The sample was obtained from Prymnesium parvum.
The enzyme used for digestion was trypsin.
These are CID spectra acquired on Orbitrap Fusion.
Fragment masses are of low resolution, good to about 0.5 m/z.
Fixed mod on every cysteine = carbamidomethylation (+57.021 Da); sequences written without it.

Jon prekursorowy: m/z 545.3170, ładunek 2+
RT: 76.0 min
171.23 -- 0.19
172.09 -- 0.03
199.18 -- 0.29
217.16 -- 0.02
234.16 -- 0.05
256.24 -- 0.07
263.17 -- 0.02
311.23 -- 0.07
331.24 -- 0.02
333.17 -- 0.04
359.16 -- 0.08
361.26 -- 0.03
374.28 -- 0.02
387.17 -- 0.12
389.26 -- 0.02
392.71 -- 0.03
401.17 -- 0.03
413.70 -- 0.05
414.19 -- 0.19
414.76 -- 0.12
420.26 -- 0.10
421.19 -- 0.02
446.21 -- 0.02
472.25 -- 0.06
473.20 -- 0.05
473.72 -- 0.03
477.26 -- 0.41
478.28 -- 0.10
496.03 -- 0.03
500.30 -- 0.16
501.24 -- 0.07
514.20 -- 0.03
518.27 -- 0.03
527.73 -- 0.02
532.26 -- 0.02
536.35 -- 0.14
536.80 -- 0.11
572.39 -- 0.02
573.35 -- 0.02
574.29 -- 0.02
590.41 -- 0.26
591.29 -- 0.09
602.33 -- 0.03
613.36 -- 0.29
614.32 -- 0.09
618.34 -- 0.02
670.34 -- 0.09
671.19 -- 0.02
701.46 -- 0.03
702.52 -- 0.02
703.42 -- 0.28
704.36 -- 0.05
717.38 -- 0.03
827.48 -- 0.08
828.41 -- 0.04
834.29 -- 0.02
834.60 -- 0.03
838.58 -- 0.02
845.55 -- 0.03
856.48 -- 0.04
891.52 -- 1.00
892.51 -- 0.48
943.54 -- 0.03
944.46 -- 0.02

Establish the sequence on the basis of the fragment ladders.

The 2+ precursor at m/z 545.3170 corresponds to a neutral mass of 1088.619 Da.

y ions: C-terminus first, starting mass water plus a proton (19.018):
y2 234.16: +215.14 = possibly K/Q + S, or N + T (order not shown)
y3 333.17: +99.01 = V
y4 420.26: +87.09 = S
y5 477.26: +57.00 = G
y6 590.41: +113.15 = L/I
y7 703.42: +113.01 = L/I
y8 834.60: +131.18 = M
y9 891.52: +56.92 = G
Delta (MH+ - last y): 198.11 = possibly P + T, or V + V (order not shown)

b series, N-terminal residue first, counted from a proton (1.007):
b2 199.18: +198.17 = possibly P + T, or V + V (order not shown)
b3 256.24: +57.06 = G
b4 387.17: +130.93 = M
b5 500.30: +113.13 = L/I
b6 613.36: +113.06 = L/I
b7 670.34: +56.98 = G
b ion 856.48: +186.14 = possibly W, or A + D, or E + G, or S + V (order not shown)
b ion 943.54: +87.06 = S
Final b -> MH+ less water: 128.08 = K/Q

Partial sequence: <gap 198.17>GMLLGSVS(K/Q). L = Leu or Ile.

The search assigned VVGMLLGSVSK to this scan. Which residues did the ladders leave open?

198.17 = VV (calculated 198.137)
The whole peptide comes to 1088.626 Da, against 1088.619 measured.

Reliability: confident, 99%
Fragment annotation: {"a2": 171.23, "b2": 199.18, "y2-NH3": 217.16, "y2": 234.16, "b3": 256.24, "y3": 333.17, "a4": 359.16, "b4": 387.17, "y4": 420.26, "y4 isotope": 421.19, "y9++": 446.21, "y5": 477.26, "y5 isotope": 478.28, "b5": 500.30, "b5 isotope": 501.24, "precursor-H2O++": 536.35, "y6-H2O": 572.39, "y6": 590.41, "y6 isotope": 591.29, "b6": 613.36, "b6 isotope": 614.32, "b7": 670.34, "b7 isotope": 671.19, "y7": 703.42, "y7 isotope": 704.36, "y8": 834.60, "b9-H2O": 838.58, "b9": 856.48, "y9": 891.52, "y9 isotope": 892.51, "b10": 943.54, "b10 isotope": 944.46}